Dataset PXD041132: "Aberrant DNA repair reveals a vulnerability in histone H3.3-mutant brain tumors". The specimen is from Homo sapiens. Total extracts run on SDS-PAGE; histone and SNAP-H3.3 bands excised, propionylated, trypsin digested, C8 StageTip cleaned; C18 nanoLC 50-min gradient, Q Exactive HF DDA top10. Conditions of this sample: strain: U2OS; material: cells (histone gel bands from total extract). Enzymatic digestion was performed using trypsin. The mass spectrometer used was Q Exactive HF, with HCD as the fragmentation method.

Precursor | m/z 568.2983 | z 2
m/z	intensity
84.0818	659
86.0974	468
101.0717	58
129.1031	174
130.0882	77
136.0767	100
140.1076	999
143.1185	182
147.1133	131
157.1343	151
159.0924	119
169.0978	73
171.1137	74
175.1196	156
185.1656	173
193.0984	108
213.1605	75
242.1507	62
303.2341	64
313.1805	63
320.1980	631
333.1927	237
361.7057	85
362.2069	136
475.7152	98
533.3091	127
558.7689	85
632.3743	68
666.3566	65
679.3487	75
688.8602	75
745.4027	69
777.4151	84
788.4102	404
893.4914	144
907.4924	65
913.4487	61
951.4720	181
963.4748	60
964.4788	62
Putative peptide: K(prop)YGNANVWK
How sure: probable
Other candidates: none in contention
Modifications: propionylation on K1
Molecular formula: C53H78N14O14
Error: -0.1 ppm
Bonds covered: 4 of 8
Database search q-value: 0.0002
Observed mass: 1134.582 Da
Order not fixed by the main ion series: G3-V7
Explained peaks:
* 84.0818 = Imm-K-NH3
* 320.1980 = a2
* 788.4102 = y7
* 333.1927 = y2
* 951.4720 = y8
* 129.1031 = y1-H2O
* 157.1343 = a1
* 147.1133 = y1
* 159.0924 = Imm-W
* 136.0767 = Imm-Y
* 130.0882 = y1-NH3